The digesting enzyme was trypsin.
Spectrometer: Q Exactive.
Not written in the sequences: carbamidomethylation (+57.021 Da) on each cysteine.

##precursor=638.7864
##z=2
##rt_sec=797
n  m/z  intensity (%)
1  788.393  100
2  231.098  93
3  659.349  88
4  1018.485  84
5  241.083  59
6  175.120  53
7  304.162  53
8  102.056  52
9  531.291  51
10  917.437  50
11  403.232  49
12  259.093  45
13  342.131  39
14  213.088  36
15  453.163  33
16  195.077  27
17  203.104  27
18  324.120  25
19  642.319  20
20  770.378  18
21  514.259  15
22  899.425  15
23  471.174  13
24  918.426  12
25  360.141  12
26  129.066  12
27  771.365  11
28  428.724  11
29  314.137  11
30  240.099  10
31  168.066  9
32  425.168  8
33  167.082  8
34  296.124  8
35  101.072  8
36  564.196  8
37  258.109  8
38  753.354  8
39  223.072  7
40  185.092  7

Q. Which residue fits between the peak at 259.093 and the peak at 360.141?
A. The match is threonine (T): gap 101.048, residue mass 101.048.

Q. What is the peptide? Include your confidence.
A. EETEEQQVER, 0.99

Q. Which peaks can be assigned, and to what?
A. 175.120 [y1]; 304.162 [y2]; 403.232 [y3]; 531.291 [y4]; 659.349 [y5]; 788.393 [y6]; 917.437 [y7]; 1018.485 [y8]; 259.093 [b2]; 360.141 [b3]; 514.259 [y4-NH3]; 642.319 [y5-NH3]; 770.378 [y6-H2O]; 771.365 [y6-NH3]; 899.425 [y7-H2O]; 241.083 [b2-H2O]; 342.131 [b3-H2O]; 471.174 [b4-H2O]; 102.056 [a1]; 231.098 [a2]; 240.099 [EQ-H2O internal]; 258.109 [EQ internal]; 101.072 [imm(Q)]

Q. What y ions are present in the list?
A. y1, y2, y3, y4, y5, y6, y7 and y8.